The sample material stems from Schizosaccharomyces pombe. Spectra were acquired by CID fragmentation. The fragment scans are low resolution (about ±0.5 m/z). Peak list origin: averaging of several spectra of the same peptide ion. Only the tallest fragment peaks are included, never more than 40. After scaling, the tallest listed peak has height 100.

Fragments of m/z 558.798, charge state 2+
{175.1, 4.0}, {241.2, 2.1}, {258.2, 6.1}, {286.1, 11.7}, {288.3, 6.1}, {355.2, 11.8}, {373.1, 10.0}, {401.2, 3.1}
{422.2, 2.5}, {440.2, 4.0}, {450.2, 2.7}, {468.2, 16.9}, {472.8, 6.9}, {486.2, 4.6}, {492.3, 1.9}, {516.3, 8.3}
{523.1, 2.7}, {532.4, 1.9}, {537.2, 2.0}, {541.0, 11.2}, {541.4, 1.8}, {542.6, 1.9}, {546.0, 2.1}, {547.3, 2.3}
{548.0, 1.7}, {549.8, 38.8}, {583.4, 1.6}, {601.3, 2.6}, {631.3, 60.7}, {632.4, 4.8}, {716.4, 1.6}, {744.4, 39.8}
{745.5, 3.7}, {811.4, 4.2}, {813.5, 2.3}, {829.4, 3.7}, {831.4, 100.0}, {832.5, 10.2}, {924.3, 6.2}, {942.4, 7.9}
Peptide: DGLSIDDLIR (confident, 99%)
Source protein: Inosine-5'-monophosphate dehydrogenase (gua1, O14344)
Location: 21-30
Residues whose order the peaks leave open: D1-G2
Peak assignments: 175.1 = y1 | 258.2 = a3 | 286.1 = b3 | 288.3 = y2 | 355.2 = b4-H2O | 373.1 = b4 | 401.2 = y3 | 468.2 = b5-H2O | 472.8 = y8²⁺ | 486.2 = b5 | 516.3 = y4 | 549.8 = prec-H2O²⁺ | 601.3 = b6 | 631.3 = y5 | 632.4 = y5 13C | 744.4 = y6 | 745.5 = y6 13C | 811.4 = b8-H2O | 813.5 = y7-H2O | 829.4 = b8 | 831.4 = y7 | 832.5 = y7 13C | 942.4 = b9